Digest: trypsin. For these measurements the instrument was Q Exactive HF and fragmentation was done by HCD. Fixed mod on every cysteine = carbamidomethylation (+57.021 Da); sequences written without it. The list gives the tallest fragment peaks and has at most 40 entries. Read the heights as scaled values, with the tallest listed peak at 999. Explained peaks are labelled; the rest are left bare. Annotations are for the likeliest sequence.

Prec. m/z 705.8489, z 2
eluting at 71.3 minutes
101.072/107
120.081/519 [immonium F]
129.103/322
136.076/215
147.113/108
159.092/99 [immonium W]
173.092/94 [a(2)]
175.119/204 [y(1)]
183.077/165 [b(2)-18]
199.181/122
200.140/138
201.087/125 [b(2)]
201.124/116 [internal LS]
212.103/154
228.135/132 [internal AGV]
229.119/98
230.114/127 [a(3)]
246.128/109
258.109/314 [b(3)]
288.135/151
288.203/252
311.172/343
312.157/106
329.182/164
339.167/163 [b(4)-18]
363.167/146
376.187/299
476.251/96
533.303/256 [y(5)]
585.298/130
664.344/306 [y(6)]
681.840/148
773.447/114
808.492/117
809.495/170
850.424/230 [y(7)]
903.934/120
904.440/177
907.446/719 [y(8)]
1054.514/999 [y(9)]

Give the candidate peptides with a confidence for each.
EAGVFGWMGTLSR (firm, 99%)

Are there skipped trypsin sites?
Missed sites: 0.